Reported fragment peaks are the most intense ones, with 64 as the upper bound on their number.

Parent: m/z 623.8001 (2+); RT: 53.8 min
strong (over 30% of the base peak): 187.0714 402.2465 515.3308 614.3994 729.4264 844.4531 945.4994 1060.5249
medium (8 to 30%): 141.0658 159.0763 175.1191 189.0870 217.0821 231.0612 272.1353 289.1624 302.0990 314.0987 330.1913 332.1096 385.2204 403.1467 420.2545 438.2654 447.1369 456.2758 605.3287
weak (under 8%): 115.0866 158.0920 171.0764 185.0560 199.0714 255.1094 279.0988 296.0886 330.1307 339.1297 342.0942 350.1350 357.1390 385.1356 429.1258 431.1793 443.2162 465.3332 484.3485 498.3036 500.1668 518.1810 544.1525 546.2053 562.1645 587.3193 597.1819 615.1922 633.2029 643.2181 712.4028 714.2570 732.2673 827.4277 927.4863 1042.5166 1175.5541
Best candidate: ADDTDDVILNR (0.99)
Mods: none | Theoretical neutral mass: 1245.5837 Da | Precursor error: +1.6 ppm | Intensity explained: 80% | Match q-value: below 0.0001 | Species: Mycobacterium tuberculosis
Peak assignments: 175.1191 y1 | 289.1624 y2 | 402.2465 y3 | 515.3308 y4 | 614.3994 y5 | 729.4264 y6 | 844.4531 y7 | 945.4994 y8 | 1060.5249 y9 | 1175.5541 y10 | 187.0714 b2 | 302.0990 b3 | 403.1467 b4 | 633.2029 b6 | 732.2673 b7 | 158.0920 y1-NH3 | 272.1353 y2-NH3 | 385.2204 y3-NH3 | 498.3036 y4-NH3 | 712.4028 y6-NH3 | 827.4277 y7-NH3 | 927.4863 y8-H2O | 1042.5166 y9-H2O | 385.1356 b4-H2O | 500.1668 b5-H2O | 615.1922 b6-H2O | 714.2570 b7-H2O | 159.0763 a2 | 189.0870 internal-DT-CO | 199.0714 internal-DT-H2O | 217.0821 internal-DT | 231.0612 internal-DD | 314.0987 internal-DDT-H2O | 330.1307 internal-DDV | 332.1096 internal-DDT | 431.1793 internal-TDDV | 443.2162 internal-DDVI | 447.1369 internal-DDTD

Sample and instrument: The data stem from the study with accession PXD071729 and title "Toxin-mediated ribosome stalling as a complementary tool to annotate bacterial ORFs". Sample organism: Mycobacterium tuberculosis H37Rv. Cleaved with trypsin. The data come from Orbitrap Eclipse.